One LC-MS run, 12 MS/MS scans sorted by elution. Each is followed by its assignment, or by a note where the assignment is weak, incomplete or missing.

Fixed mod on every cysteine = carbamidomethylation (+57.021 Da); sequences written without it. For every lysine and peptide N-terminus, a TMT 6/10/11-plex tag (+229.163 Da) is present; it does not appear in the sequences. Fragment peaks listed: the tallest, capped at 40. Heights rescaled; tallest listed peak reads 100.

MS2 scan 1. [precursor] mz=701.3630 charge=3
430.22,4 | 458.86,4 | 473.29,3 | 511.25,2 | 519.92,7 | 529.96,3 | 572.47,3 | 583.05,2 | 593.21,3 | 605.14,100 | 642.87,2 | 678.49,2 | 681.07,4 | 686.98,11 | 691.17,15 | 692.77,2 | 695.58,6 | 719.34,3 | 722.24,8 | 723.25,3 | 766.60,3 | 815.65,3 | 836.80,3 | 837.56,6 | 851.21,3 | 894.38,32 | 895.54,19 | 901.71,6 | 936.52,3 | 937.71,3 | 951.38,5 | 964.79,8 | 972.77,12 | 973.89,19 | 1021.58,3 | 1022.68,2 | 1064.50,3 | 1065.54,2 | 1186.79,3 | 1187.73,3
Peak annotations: -
Possible sequences: unidentified

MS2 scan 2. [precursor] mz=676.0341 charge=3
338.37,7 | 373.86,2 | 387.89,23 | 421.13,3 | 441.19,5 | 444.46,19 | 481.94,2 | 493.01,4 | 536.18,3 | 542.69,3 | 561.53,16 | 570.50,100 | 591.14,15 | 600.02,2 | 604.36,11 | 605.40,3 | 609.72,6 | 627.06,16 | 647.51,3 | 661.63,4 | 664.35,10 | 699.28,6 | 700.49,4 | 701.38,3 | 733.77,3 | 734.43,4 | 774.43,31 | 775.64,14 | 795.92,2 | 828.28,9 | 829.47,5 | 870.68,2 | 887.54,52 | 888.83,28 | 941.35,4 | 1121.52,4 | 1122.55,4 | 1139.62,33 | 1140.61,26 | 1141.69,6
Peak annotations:
- y3 +YT[-18.0106]R, 421.13
- y4 +D, 536.18
- y5 +Y, 699.28
- y6 +E, 828.28
- y7 +I, 941.35
- y9 +PT, 1139.62
- y9²⁺, 570.50
- y10²⁺ +I, 627.06
- b3 +FVQ, 604.36
- b5 +AV, 774.43
- b5²⁺, 387.89
- b6 +I, 887.54
- b6²⁺, 444.46
- b7²⁺ +P, 493.01
- b10²⁺ +TIE, 664.35
- y9-H2O, 1121.52
- y9-H2O²⁺, 561.53
- b9-H2O²⁺, 591.14
- b3 iso1, 605.40
- y6 iso1, 829.47
- y9 iso1, 1140.61
Possible sequences:
#1 FVQAVIPTIEYDYT[-18.0106]R, medium, 65%
#2 FVQAVIPTIEYD[-18.0106]YTR, very low, 20%
#3 other, very low, 15%
Source protein: Ubiquitin-like-conjugating enzyme ATG3 (ATG3, Q9NT62) | Location: 296-310

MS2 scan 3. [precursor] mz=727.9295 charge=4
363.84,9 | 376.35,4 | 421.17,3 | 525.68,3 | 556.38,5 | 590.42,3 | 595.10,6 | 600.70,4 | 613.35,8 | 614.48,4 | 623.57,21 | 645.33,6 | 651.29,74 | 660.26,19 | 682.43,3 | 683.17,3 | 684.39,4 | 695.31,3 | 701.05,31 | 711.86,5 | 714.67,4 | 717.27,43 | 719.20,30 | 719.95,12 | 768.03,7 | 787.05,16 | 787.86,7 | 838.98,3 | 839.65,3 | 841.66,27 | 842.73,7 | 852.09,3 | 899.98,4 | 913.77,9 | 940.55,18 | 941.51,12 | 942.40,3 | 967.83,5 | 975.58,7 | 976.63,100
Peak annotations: -
Possible sequences: no confident match

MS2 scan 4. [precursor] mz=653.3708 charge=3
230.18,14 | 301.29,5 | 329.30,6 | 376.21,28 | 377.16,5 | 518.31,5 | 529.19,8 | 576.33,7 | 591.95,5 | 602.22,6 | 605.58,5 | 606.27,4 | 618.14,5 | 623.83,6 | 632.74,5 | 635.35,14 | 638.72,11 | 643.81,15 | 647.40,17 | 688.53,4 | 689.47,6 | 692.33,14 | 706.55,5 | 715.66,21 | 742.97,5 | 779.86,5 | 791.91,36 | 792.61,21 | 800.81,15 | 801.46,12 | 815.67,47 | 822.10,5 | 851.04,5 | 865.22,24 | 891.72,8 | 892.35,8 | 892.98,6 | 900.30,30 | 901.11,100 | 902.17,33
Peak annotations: -
Possible sequences: unassigned

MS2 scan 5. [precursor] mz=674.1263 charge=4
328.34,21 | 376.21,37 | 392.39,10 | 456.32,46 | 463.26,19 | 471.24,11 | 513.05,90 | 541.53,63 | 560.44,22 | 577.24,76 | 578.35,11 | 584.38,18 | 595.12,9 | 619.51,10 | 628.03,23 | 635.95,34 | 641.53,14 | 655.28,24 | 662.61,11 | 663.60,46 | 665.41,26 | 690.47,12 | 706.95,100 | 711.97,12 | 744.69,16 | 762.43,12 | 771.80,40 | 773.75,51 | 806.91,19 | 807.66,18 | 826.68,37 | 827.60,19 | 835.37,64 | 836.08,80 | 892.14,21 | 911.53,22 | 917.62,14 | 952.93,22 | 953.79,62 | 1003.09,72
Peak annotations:
- y1 +K, 376.21
- y2 +S, 463.26
- y3 +N, 577.24
- y4 +L, 690.47
- y10²⁺, 628.03
- y11²⁺ +A, 663.60
- y12²⁺ +S, 706.95
- y13²⁺ +E, 771.80
- y14²⁺ +A, 806.91
- y15²⁺ +G, 835.37
- y16²⁺ +L, 892.14
- b2 +QL, 471.24
- b3 +L, 584.38
- b4²⁺ +A, 328.34
- b5²⁺ +Q, 392.39
- b6 +Q, 911.53
- b17²⁺, 952.93
- y13-H2O²⁺, 762.43
- b4 or y11-NH3²⁺, 655.28
- b16²⁺ or y7, 917.62
- y3 iso1, 578.35
Possible sequences:
#1 QLLAQQLGAESADSIGAVLNSK + a sodium ion in place of a proton (+21.982 Da) (site open), fairly high, 90%
Source protein: N(6)-adenosine-methyltransferase non-catalytic subunit METTL14 (METTL14, Q9HCE5) | Location: 17-38

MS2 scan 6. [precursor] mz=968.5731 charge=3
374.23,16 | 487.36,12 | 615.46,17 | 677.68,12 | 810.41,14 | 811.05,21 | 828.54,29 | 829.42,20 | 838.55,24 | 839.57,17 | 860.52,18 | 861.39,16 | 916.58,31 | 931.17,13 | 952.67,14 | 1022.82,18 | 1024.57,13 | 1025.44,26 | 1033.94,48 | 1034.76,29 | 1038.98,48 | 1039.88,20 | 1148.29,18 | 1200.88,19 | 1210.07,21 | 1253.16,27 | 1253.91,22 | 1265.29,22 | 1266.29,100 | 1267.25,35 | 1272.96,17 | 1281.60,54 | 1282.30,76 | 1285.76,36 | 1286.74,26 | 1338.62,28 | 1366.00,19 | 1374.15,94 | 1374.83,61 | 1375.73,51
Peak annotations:
- y5, 828.54
- y14²⁺, 1033.94
- y18²⁺, 1253.16
- y19²⁺ +G, 1281.60
- b6, 838.55
- b7 +N, 952.67
- b10 +STL, 1253.91
- b15²⁺, 1038.98
- y2-H2O, 487.36
Possible sequences:
#1 IGPILDNSTLQSEVKPILEK plus a sodium ion in place of a proton (+21.982 Da), site not determined, low, 40%
#2 other, low, 60%

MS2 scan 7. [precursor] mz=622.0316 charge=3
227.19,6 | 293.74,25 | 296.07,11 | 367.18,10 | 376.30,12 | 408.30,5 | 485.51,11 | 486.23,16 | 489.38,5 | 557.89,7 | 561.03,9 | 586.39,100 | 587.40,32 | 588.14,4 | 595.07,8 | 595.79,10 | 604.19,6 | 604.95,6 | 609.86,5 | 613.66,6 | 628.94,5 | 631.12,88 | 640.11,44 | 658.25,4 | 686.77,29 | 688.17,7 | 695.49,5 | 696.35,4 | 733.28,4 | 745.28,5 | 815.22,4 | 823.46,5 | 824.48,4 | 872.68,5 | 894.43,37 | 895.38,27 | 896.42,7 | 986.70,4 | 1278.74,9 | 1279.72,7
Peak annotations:
- y1 +K, 376.30
- y2 +L, 489.38
- y3 +P, 586.39
- y3²⁺, 293.74
- y7²⁺, 486.23
- b4, 823.46
- b5 +A, 894.43
- b7²⁺ +PE, 561.03
- b8²⁺ +S, 604.19
- b9 +A, 1278.74
- b9²⁺, 640.11
- b9-H2O²⁺, 631.12
- b8-H2O²⁺ or b8-NH3²⁺, 595.79
- y3 iso1, 587.40
- b5 iso1, 895.38
- b9 iso1, 1279.72
Possible sequences:
#1 FIFWAPESAPLK, high, 99%
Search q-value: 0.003 | Termini: one end was not made by the enzyme | Order not shown by the fragments: F1-W4, P6-E7

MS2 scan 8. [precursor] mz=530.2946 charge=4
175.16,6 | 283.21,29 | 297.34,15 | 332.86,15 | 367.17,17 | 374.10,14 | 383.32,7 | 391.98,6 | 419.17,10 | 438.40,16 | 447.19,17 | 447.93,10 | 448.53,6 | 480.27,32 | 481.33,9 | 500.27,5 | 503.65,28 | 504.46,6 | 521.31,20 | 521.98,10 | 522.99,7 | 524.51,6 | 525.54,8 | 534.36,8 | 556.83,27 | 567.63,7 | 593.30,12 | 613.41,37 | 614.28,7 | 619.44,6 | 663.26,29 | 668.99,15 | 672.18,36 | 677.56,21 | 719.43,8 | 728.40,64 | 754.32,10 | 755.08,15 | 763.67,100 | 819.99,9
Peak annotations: -
Possible sequences: unassigned

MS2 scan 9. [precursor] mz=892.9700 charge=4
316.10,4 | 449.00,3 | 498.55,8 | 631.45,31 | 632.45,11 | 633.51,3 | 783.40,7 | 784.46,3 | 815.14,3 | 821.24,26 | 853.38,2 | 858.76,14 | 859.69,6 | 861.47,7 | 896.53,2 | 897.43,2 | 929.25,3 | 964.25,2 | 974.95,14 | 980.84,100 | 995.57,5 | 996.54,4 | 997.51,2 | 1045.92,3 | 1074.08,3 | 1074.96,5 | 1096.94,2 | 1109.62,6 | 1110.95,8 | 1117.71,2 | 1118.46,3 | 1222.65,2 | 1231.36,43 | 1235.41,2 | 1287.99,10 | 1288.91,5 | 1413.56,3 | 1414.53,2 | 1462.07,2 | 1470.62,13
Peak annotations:
- y4, 631.45
- y17²⁺, 1074.08
- y18²⁺ +S, 1117.71
- y21²⁺ +NPE, 1287.99
- b5, 783.40
- b6 +L, 896.53
- b7 +V, 995.57
- b8 +N, 1109.62
- y4 iso1, 632.45
- b5 iso1, 784.46
- b7 iso1, 996.54
Possible sequences:
#1 VYGSFLVNPESGYNVSLLYDLENLPASK with a sodium ion in place of a proton (+21.982 Da); the site is not settled, low, 40%
#2 other, low, 60%

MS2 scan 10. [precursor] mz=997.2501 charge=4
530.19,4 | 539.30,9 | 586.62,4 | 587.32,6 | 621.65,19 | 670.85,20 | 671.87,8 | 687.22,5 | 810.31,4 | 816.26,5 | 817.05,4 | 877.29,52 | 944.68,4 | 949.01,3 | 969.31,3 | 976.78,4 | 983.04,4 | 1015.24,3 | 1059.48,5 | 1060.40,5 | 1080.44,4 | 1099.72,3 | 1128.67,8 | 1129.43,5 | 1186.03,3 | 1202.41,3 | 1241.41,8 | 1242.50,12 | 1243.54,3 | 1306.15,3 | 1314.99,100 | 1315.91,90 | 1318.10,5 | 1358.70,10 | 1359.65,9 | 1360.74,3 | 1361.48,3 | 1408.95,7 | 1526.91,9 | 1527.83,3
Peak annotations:
- y2 +YK, 539.30
- y15²⁺, 1015.24
- y20²⁺, 1314.99
- b4, 687.22
- b5 +E, 816.26
- b7 +QD, 1059.48
- b10 +LSV, 1358.70
- b9-NH3, 1242.50
- b9-NH3 iso1, 1243.54
- b10 iso1, 1359.65
Possible sequences:
#1 VDGWEQDLSVPEFPEGLEWLNTEEPISVYK with a sodium ion in place of a proton (+21.982 Da); the site is not settled, low, 40%
#2 other, low, 60%

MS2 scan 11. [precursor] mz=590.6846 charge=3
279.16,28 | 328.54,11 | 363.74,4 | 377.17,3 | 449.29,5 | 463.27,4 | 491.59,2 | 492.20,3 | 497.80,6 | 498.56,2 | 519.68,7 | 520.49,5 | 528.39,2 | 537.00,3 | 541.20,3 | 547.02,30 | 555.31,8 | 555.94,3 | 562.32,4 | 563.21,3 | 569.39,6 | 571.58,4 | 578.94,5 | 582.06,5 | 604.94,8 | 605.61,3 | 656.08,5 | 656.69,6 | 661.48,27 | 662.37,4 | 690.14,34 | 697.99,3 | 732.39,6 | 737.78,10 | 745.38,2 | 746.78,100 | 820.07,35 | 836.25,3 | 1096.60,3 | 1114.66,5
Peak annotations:
- y2 +FL, 279.16
- y4 +GI, 449.29
- y5 +L, 562.32
- y7 +AV, 732.39
- y11, 1114.66
- b3 +AVQ, 528.39
- b7²⁺, 463.27
- b9²⁺ +LA, 555.31
- b10²⁺ +V, 604.94
- b12²⁺ +LG, 690.14
- b13²⁺ +I, 746.78
- b14²⁺ +F, 820.07
- y11-H2O, 1096.60
- b13-H2O²⁺, 737.78
- y6 or b11²⁺, 661.48
Possible sequences:
#1 AVQQPDGLAVLGIFL, high, 99%
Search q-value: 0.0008 | Source protein: Carbonic anhydrase 2 (CA2, P00918) | Location: 133-147 | Termini: one end was not made by the enzyme | Order not shown by the fragments: A1-Q3, P5-G7

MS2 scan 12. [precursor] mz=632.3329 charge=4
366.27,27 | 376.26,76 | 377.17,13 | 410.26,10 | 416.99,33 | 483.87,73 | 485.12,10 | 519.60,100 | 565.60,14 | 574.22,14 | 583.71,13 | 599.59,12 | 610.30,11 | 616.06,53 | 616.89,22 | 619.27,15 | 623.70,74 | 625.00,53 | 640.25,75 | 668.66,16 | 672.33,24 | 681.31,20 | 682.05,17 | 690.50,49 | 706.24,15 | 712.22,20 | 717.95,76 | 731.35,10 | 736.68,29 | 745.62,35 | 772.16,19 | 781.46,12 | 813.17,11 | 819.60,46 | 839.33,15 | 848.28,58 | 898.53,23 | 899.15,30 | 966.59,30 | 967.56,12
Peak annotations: -
Possible sequences: no reliable match

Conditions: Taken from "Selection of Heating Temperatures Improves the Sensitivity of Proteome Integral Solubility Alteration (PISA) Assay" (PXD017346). The material is from Homo sapiens. Lysates reduced (TCEP), alkylated (iodoacetamide), SP3 on-bead Lys-C/trypsin digestion, TMT labelling, pooling, high-pH reversed-phase fractionation into 24 fractions; LC-MS/MS with FAIMS on Orbitrap Fusion. The sample: material: cell line lysate. For digestion, trypsin was used. Acquisition: CID on Orbitrap Fusion. Fragment tolerance: 0.5 m/z.